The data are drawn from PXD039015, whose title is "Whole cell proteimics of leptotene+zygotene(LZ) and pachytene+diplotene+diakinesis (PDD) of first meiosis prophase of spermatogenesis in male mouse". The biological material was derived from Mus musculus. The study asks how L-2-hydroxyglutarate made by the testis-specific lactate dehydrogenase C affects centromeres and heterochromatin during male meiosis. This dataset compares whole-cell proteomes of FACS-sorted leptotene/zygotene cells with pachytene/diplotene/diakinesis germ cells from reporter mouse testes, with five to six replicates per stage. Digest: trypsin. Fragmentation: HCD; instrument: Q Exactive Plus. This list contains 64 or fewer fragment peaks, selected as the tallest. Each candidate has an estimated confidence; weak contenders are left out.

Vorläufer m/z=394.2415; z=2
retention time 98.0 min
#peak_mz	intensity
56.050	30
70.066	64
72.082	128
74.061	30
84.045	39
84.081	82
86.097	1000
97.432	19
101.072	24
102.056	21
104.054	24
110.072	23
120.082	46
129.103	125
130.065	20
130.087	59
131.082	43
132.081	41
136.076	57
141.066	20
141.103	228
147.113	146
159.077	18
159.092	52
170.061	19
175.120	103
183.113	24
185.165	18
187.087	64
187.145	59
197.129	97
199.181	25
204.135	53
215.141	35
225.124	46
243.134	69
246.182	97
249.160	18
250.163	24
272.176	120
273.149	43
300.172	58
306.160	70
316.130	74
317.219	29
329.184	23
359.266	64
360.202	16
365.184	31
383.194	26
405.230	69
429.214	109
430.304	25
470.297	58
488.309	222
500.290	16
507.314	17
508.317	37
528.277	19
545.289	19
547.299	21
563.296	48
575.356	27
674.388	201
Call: NGKEVLK
How sure: 0.85
PTMs: none; Precursor mass error: +10.8 ppm; Share of listed intensity explained: 50%; Protein: Avidin (AVD, P02701); Precursor neutral mass: 786.468 Da; Order taken from the database: N1-K3
Peak annotations:
72.08: imm V
84.05: imm E-H2O
84.08: imm K-NH3
86.10: imm L/I
102.06: imm E
129.10: y_1-H2O
130.09: y_1-NH3
147.11: y_1
272.18: a_3
300.17: b_3
359.27: y_3
429.21: b_4
470.30: y_4-H2O
488.31: y_4
528.28: b_5